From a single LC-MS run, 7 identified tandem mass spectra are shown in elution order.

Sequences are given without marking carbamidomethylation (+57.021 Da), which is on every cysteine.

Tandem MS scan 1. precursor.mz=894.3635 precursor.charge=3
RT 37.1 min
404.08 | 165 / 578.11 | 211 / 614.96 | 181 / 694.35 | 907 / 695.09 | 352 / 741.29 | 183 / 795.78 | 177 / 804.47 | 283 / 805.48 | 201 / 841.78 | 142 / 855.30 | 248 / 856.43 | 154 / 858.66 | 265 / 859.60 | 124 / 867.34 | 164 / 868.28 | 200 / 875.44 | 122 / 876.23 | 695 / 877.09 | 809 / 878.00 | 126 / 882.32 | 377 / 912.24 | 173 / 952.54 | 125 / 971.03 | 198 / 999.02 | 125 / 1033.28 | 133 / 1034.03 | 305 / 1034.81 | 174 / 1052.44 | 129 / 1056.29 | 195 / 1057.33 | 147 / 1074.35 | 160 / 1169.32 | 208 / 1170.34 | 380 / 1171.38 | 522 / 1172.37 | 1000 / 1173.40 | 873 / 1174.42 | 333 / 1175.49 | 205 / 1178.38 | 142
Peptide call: YGSDDTTGGGYGTTEYGSGGGYGSTEGK [strong]
Modifications: none; Calculated mass: 2680.0685 Da
Fragment matches:
404.08 | 165 = ? / 578.11 | 211 = y6 / 614.96 | 181 = ? / 694.35 | 907 = ? / 695.09 | 352 = ? / 741.29 | 183 = y7 / 795.78 | 177 = ? / 804.47 | 283 = y17++ or b16-H2O++ / 805.48 | 201 = ? / 841.78 | 142 = b17++ / 855.30 | 248 = y9 / 856.43 | 154 = y9 M+1 / 858.66 | 265 = ? / 859.60 | 124 = ? / 867.34 | 164 = ? / 868.28 | 200 = ? / 875.44 | 122 = ? / 876.23 | 695 = b18-H2O++ / 877.09 | 809 = ? / 878.00 | 126 = ? / 882.32 | 377 = ? / 912.24 | 173 = y10 / 952.54 | 125 = ? / 971.03 | 198 = b21++ / 999.02 | 125 = ? / 1033.28 | 133 = ? / 1034.03 | 305 = ? / 1034.81 | 174 = ? / 1052.44 | 129 = b22++ / 1056.29 | 195 = y12 or b11-H2O / 1057.33 | 147 = ? / 1074.35 | 160 = b11 / 1169.32 | 208 = ? / 1170.34 | 380 = ? / 1171.38 | 522 = ? / 1172.37 | 1000 = ? / 1173.40 | 873 = ? / 1174.42 | 333 = ? / 1175.49 | 205 = ? / 1178.38 | 142 = y25-H2O++

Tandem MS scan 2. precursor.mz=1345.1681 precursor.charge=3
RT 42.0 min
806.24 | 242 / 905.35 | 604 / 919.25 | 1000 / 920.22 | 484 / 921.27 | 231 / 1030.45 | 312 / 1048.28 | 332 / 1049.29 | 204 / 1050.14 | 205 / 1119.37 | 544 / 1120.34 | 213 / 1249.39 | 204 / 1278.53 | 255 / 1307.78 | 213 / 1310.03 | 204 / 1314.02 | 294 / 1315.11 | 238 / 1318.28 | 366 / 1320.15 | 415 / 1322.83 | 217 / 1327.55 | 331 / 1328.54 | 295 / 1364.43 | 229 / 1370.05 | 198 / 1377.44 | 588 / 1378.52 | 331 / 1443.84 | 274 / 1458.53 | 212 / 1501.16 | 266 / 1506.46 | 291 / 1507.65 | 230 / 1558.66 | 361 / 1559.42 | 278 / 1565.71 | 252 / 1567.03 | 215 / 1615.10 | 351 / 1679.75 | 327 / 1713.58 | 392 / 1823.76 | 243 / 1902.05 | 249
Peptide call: IDHDEPVVEDEVEDDDDDDDEDDDEAEGGQDGDASGR [strong]
Modifications: none; Calculated mass: 4032.4656 Da
Fragment matches:
806.24 | 242 = b7 / 905.35 | 604 = b8 / 919.25 | 1000 = y10 / 920.22 | 484 = y10 M+1 / 921.27 | 231 = ? / 1030.45 | 312 = ? / 1048.28 | 332 = y11 / 1049.29 | 204 = y11 M+1 / 1050.14 | 205 = ? / 1119.37 | 544 = y12 / 1120.34 | 213 = y12 M+1 / 1249.39 | 204 = ? / 1278.53 | 255 = b22++ or b11 / 1307.78 | 213 = ? / 1310.03 | 204 = ? / 1314.02 | 294 = ? / 1315.11 | 238 = ? / 1318.28 | 366 = ? / 1320.15 | 415 = ? / 1322.83 | 217 = ? / 1327.55 | 331 = ? / 1328.54 | 295 = ? / 1364.43 | 229 = ? / 1370.05 | 198 = ? / 1377.44 | 588 = b12 / 1378.52 | 331 = ? / 1443.84 | 274 = ? / 1458.53 | 212 = ? / 1501.16 | 266 = ? / 1506.46 | 291 = b13 / 1507.65 | 230 = b13 M+1 / 1558.66 | 361 = ? / 1559.42 | 278 = ? / 1565.71 | 252 = ? / 1567.03 | 215 = ? / 1615.10 | 351 = b29++ / 1679.75 | 327 = ? / 1713.58 | 392 = ? / 1823.76 | 243 = ? / 1902.05 | 249 = b35++

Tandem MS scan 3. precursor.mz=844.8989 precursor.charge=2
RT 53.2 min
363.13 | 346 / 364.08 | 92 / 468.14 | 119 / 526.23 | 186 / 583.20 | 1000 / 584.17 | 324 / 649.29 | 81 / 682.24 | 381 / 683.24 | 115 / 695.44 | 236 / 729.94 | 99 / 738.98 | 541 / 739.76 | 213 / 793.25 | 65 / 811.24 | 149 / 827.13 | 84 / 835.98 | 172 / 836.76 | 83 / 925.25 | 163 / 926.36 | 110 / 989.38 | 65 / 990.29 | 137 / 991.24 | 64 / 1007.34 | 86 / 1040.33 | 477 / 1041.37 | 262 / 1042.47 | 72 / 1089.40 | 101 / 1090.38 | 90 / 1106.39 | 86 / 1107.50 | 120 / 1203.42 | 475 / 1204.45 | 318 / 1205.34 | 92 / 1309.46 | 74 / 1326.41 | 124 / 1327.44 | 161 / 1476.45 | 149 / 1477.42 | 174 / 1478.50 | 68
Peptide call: LVSWYDNEVGYSTR [very strong]
Modifications: none; Calculated mass: 1687.7842 Da
Fragment matches:
363.13 | 346 = y3 / 364.08 | 92 = y3 M+1 / 468.14 | 119 = b4-H2O / 526.23 | 186 = y4 / 583.20 | 1000 = y5 / 584.17 | 324 = y5 M+1 / 649.29 | 81 = b5 / 682.24 | 381 = y6 / 683.24 | 115 = y6 M+1 / 695.44 | 236 = y11++ / 729.94 | 99 = y12-H2O++ / 738.98 | 541 = y12++ / 739.76 | 213 = ? / 793.25 | 65 = y7-H2O / 811.24 | 149 = y7 / 827.13 | 84 = ? / 835.98 | 172 = precursor-H2O++ / 836.76 | 83 = ? / 925.25 | 163 = y8 / 926.36 | 110 = y8 M+1 / 989.38 | 65 = b8-H2O / 990.29 | 137 = b8-NH3 / 991.24 | 64 = b8-NH3 M+1 / 1007.34 | 86 = b8 / 1040.33 | 477 = y9 / 1041.37 | 262 = y9 M+1 / 1042.47 | 72 = ? / 1089.40 | 101 = b9-NH3 / 1090.38 | 90 = ? / 1106.39 | 86 = b9 / 1107.50 | 120 = ? / 1203.42 | 475 = y10 / 1204.45 | 318 = y10 M+1 / 1205.34 | 92 = ? / 1309.46 | 74 = b11-NH3 / 1326.41 | 124 = b11 / 1327.44 | 161 = ? / 1476.45 | 149 = y12 / 1477.42 | 174 = ? / 1478.50 | 68 = ?

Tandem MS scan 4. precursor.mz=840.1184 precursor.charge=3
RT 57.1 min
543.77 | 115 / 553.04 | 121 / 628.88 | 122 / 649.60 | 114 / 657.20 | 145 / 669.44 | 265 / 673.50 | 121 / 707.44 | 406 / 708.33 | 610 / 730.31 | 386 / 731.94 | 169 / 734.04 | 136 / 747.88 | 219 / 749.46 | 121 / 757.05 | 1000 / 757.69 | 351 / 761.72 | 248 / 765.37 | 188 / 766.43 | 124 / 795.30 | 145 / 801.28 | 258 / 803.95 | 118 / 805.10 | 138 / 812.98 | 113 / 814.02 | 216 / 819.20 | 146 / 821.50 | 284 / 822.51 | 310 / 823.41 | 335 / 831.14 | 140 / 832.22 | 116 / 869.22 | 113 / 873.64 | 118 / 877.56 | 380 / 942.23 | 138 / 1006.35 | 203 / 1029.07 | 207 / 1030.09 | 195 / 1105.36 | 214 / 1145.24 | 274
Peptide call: GHKIETVPELPLVVSDNVESVEK [strong]
Modifications: none; Calculated mass: 2517.3326 Da
Fragment matches:
543.77 | 115 = ? / 553.04 | 121 = ? / 628.88 | 122 = ? / 649.60 | 114 = ? / 657.20 | 145 = ? / 669.44 | 265 = ? / 673.50 | 121 = ? / 707.44 | 406 = b13++ / 708.33 | 610 = y13++ / 730.31 | 386 = ? / 731.94 | 169 = ? / 734.04 | 136 = ? / 747.88 | 219 = ? / 749.46 | 121 = ? / 757.05 | 1000 = b14++ / 757.69 | 351 = ? / 761.72 | 248 = ? / 765.37 | 188 = b7 / 766.43 | 124 = ? / 795.30 | 145 = ? / 801.28 | 258 = ? / 803.95 | 118 = ? / 805.10 | 138 = ? / 812.98 | 113 = ? / 814.02 | 216 = ? / 819.20 | 146 = ? / 821.50 | 284 = ? / 822.51 | 310 = ? / 823.41 | 335 = ? / 831.14 | 140 = ? / 832.22 | 116 = ? / 869.22 | 113 = ? / 873.64 | 118 = ? / 877.56 | 380 = y16++ / 942.23 | 138 = ? / 1006.35 | 203 = y9 / 1029.07 | 207 = b19++ / 1030.09 | 195 = ? / 1105.36 | 214 = y10 / 1145.24 | 274 = ?

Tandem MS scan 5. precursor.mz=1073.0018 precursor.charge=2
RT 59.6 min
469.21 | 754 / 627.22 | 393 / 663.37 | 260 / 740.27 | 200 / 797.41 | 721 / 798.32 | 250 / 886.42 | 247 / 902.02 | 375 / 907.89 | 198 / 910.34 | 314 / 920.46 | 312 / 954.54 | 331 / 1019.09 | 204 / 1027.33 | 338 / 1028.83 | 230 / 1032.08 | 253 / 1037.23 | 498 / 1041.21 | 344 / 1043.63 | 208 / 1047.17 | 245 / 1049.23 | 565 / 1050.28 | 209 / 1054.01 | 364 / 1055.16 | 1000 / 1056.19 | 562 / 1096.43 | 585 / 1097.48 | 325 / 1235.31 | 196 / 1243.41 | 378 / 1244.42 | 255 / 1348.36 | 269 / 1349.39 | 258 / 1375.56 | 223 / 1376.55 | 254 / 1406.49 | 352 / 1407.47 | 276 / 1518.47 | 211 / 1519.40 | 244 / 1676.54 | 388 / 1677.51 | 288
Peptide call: NYM[Oxidation]DAQYFGEIGIGTPPQK [strong]
Modifications: oxidation on M3; Calculated mass: 2143.9885 Da
Fragment matches:
469.21 | 754 = y4 / 627.22 | 393 = y6 / 663.37 | 260 = ? / 740.27 | 200 = y7 / 797.41 | 721 = y8 / 798.32 | 250 = y8 M+1 / 886.42 | 247 = ? / 902.02 | 375 = b7 / 907.89 | 198 = ? / 910.34 | 314 = y9 / 920.46 | 312 = ? / 954.54 | 331 = ? / 1019.09 | 204 = ? / 1027.33 | 338 = ? / 1028.83 | 230 = ? / 1032.08 | 253 = b8-NH3 / 1037.23 | 498 = ? / 1041.21 | 344 = ? / 1043.63 | 208 = ? / 1047.17 | 245 = ? / 1049.23 | 565 = b8 / 1050.28 | 209 = b8 M+1 / 1054.01 | 364 = ? / 1055.16 | 1000 = ? / 1056.19 | 562 = ? / 1096.43 | 585 = y11 / 1097.48 | 325 = y11 M+1 / 1235.31 | 196 = b10 / 1243.41 | 378 = y12 / 1244.42 | 255 = y12 M+1 / 1348.36 | 269 = b11 / 1349.39 | 258 = b11 M+1 / 1375.56 | 223 = ? / 1376.55 | 254 = ? / 1406.49 | 352 = y13 / 1407.47 | 276 = y13 M+1 / 1518.47 | 211 = b13 / 1519.40 | 244 = b13 M+1 / 1676.54 | 388 = b15 / 1677.51 | 288 = b15 M+1

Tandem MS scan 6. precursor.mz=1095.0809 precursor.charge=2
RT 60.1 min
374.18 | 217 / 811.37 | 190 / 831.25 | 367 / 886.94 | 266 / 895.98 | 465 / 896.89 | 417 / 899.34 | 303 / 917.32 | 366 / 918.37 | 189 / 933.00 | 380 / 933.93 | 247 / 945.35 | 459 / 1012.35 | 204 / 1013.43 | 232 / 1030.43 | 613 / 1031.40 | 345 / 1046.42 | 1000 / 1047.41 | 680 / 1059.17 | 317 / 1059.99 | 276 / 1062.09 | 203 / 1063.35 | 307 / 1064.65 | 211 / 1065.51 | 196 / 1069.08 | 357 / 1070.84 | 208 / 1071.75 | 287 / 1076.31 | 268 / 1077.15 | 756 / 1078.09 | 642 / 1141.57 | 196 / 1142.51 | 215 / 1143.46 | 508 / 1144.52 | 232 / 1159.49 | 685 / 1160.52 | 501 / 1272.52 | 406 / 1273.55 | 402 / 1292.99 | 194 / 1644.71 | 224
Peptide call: MIQTASGEVIITNDGATILNK [strong]
Modifications: none; Calculated mass: 2188.1409 Da
Fragment matches:
374.18 | 217 = y3 / 811.37 | 190 = ? / 831.25 | 367 = y8 / 886.94 | 266 = ? / 895.98 | 465 = ? / 896.89 | 417 = ? / 899.34 | 303 = b9-H2O / 917.32 | 366 = b9 / 918.37 | 189 = b9 M+1 / 933.00 | 380 = ? / 933.93 | 247 = ? / 945.35 | 459 = y9 / 1012.35 | 204 = b10-H2O / 1013.43 | 232 = b10-NH3 / 1030.43 | 613 = b10 / 1031.40 | 345 = b10 M+1 / 1046.42 | 1000 = y10 / 1047.41 | 680 = y10 M+1 / 1059.17 | 317 = ? / 1059.99 | 276 = ? / 1062.09 | 203 = ? / 1063.35 | 307 = ? / 1064.65 | 211 = ? / 1065.51 | 196 = ? / 1069.08 | 357 = ? / 1070.84 | 208 = ? / 1071.75 | 287 = ? / 1076.31 | 268 = ? / 1077.15 | 756 = ? / 1078.09 | 642 = ? / 1141.57 | 196 = y11-H2O / 1142.51 | 215 = y11-NH3 / 1143.46 | 508 = b11 / 1144.52 | 232 = b11 M+1 / 1159.49 | 685 = y11 / 1160.52 | 501 = y11 M+1 / 1272.52 | 406 = y12 / 1273.55 | 402 = y12 M+1 / 1292.99 | 194 = ? / 1644.71 | 224 = y16

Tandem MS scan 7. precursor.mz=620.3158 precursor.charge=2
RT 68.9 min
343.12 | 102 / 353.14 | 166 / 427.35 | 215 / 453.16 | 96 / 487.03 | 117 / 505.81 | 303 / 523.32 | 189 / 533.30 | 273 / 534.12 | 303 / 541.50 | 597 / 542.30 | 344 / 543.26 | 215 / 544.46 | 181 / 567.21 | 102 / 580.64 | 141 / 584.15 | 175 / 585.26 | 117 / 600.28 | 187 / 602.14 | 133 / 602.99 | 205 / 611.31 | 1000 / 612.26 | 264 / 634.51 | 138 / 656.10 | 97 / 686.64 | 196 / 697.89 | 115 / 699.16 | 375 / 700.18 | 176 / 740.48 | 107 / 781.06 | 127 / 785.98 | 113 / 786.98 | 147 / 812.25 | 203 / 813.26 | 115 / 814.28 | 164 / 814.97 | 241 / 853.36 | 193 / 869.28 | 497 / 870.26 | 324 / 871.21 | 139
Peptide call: VGTLGLDMMFR [very strong]
Modifications: none; Calculated mass: 1238.6152 Da
Fragment matches:
343.12 | 102 = a4 / 353.14 | 166 = b4-H2O / 427.35 | 215 = ? / 453.16 | 96 = y3 / 487.03 | 117 = ? / 505.81 | 303 = ? / 523.32 | 189 = ? / 533.30 | 273 = ? / 534.12 | 303 = ? / 541.50 | 597 = ? / 542.30 | 344 = ? / 543.26 | 215 = ? / 544.46 | 181 = ? / 567.21 | 102 = ? / 580.64 | 141 = ? / 584.15 | 175 = y4 / 585.26 | 117 = ? / 600.28 | 187 = ? / 602.14 | 133 = ? / 602.99 | 205 = ? / 611.31 | 1000 = precursor-H2O++ / 612.26 | 264 = ? / 634.51 | 138 = ? / 656.10 | 97 = ? / 686.64 | 196 = ? / 697.89 | 115 = ? / 699.16 | 375 = y5 / 700.18 | 176 = y5 M+1 / 740.48 | 107 = ? / 781.06 | 127 = ? / 785.98 | 113 = ? / 786.98 | 147 = ? / 812.25 | 203 = y6 / 813.26 | 115 = y6 M+1 / 814.28 | 164 = ? / 814.97 | 241 = ? / 853.36 | 193 = ? / 869.28 | 497 = y7 / 870.26 | 324 = y7 M+1 / 871.21 | 139 = ?

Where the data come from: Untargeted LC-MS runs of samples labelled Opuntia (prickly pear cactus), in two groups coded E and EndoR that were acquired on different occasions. The digest was prepared with trypsin. The fragments were produced by CID. Fragment masses are of low resolution, good to about 0.5 m/z.